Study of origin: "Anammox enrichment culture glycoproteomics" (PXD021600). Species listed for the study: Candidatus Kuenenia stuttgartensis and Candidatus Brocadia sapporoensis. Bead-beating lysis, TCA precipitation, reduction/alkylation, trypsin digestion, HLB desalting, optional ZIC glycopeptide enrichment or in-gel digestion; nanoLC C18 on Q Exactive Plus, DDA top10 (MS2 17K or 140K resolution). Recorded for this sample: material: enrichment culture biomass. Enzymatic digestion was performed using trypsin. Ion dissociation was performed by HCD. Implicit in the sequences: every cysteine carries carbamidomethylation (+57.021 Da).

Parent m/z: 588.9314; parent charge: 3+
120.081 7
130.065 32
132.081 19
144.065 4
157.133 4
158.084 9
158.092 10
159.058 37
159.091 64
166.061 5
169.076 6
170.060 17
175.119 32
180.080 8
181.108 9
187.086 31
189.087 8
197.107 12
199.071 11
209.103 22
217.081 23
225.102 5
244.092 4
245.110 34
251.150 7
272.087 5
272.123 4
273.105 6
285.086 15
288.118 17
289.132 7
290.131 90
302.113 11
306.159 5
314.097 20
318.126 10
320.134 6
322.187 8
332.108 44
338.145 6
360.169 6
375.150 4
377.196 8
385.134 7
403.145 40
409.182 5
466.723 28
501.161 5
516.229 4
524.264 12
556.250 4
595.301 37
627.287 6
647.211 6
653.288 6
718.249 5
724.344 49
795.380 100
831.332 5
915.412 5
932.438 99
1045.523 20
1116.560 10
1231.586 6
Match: MWDTDAIHAEAFAMR (98%)
PTMs: none | Formula: C77H113N21O23S2 | Cleavages seen: 12 of 14 | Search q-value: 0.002 | Neutral mass: 1763.772 Da | Specificity: one end was not made by the enzyme | Order not fixed by the main ion series: M1-W2, D3-T4
Peak assignments:
120.081 imm. F
158.092 y1-NH3
159.091 imm. W
175.119 y1
181.108 int HA-CO
189.087 int DT-CO
199.071 int DT-H2O
209.103 int HA
217.081 int DT
251.150 int IH
272.123 int AEA
288.118 int TDA
289.132 y2-NH3
290.131 a2
302.113 int WD
306.159 y2
314.097 int DTD-H2O
318.126 b2
320.134 int HAE-H2O
322.187 int AIH
332.108 int DTD
338.145 int HAE
360.169 y3-NH3
377.196 y3
403.145 int DTDA
409.182 int HAEA
466.723 y8++
524.264 y4
595.301 y5
724.344 y6
795.380 y7
915.412 y8-NH3
932.438 y8
1045.523 y9
1116.560 y10
1231.586 y11